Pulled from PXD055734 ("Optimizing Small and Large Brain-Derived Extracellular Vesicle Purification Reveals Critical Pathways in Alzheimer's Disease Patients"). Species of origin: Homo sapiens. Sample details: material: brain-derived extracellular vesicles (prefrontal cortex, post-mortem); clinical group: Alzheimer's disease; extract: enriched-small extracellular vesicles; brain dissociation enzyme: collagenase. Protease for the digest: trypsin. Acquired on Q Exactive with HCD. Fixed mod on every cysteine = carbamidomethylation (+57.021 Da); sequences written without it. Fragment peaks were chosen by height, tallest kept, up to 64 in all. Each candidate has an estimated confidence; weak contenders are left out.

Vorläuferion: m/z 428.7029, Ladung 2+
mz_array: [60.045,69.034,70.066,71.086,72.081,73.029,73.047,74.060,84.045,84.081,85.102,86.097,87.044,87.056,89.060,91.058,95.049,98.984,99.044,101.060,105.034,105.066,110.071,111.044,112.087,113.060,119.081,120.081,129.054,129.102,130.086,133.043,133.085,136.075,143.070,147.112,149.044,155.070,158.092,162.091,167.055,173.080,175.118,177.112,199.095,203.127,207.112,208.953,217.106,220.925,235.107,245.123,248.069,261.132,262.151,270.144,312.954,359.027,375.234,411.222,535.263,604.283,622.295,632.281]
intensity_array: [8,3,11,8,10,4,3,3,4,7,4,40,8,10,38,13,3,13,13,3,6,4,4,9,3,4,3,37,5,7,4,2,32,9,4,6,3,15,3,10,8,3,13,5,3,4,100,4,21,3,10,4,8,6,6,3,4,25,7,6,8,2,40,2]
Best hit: SFSCLSR (confident, 98%)
PTMs: only the fixed ones
Intensity explained: 43%
Backbone bonds with an ion: 5 of 6
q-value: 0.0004
Source protein: Keratin, type II cytoskeletal 2 epidermal (KRT2, P35908)
Species: Homo sapiens
Measured neutral mass: 855.391 Da
Termini: one end was not made by the enzyme
Stretches of unproven order: S1-F2
Fragment assignments:
* 60.05 = a_1
* 86.10 = Imm-L/I
* 112.09 = Imm-R-NH3
* 120.08 = Imm-F
* 133.04 = Imm-C(cam)
* 158.09 = y_1-NH3
* 175.12 = y_1
* 207.11 = a_2
* 235.11 = b_2
* 245.12 = y_2-NH3
* 248.07 = internal SC
* 262.15 = y_2
* 375.23 = y_3
* 535.26 = y_4
* 604.28 = y_5-H2O
* 622.30 = y_5